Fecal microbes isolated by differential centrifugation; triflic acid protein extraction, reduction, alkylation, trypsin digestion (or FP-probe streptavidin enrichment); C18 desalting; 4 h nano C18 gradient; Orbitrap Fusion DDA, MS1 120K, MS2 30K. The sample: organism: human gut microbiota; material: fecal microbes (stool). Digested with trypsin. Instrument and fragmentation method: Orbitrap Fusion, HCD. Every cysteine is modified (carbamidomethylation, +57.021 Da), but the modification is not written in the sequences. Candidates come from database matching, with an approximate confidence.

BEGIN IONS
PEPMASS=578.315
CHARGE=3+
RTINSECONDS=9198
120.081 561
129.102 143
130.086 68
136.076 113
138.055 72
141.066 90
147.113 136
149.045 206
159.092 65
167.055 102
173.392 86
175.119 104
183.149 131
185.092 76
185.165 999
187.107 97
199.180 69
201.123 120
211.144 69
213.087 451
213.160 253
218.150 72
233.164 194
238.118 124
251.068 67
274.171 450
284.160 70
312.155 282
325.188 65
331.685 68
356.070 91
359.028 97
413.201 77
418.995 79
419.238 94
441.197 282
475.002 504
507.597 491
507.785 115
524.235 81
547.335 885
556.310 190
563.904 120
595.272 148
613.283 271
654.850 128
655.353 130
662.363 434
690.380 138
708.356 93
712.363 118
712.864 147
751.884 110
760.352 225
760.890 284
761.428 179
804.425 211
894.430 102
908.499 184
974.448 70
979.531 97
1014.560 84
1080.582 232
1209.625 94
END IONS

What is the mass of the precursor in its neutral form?
The m/z less the proton mass (1.00728), all multiplied by 3, is 1731.923 Da.

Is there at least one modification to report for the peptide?
The answer is no.

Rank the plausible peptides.
LVPDVETAFVDPFRK [0.99]

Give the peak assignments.
120.081: immonium F
129.102: y1-H2O
130.086: y1-NH3
147.113: y1
185.092: internal PD-CO
185.165: a2
213.087: internal PD
213.160: b2
274.171: y4(2+)
312.155: internal VPD
331.685: y5(2+)
441.197: internal PDVE
507.597: y13(3+)
547.335: y4
613.283: internal PDVETA
654.850: y11(2+)
655.353: y11(2+) 13C
662.363: y5
712.363: y12(2+)
712.864: y12(2+) 13C
751.884: y13-H2O(2+)
760.890: y13(2+)
761.428: y6
908.499: y7
979.531: y8
1080.582: y9
1209.625: y10